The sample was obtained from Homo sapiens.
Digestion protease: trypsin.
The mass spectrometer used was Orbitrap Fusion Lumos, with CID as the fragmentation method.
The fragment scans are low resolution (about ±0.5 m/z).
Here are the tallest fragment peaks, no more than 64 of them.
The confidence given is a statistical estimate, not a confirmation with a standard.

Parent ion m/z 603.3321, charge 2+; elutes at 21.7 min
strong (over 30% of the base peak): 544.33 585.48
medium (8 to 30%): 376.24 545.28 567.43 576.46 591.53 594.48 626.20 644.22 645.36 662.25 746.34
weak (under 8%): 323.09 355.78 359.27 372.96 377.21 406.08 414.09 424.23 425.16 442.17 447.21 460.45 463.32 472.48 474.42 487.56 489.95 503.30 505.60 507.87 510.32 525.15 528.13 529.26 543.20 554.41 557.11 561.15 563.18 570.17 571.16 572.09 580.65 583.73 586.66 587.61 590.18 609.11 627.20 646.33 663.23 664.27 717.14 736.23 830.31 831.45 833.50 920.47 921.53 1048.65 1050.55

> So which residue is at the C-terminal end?
Lysine, written K.

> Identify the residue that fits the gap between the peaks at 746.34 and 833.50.
Delta = 87.16; match: serine (S) (residue mass 87.03).

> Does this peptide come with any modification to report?
Yes. Modification(s): a TMT 6/10/11-plex tag on K10.

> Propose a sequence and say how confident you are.
EGVSSTTPAK(+229.16)
Assignment confidence: 99%

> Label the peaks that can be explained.
376.24 y1
447.21 y2
544.33 y3
645.36 y4
746.34 y5
833.50 y6
920.47 y7
561.15 b6
662.25 b7
830.31 b9
359.27 y1-NH3
442.17 b5-H2O
543.20 b6-H2O
644.22 b7-H2O
594.48 precursor-H2O^2+
377.21 y1 M+1
545.28 y3 M+1
646.33 y4 M+1
663.23 b7 M+1
921.53 y7 M+1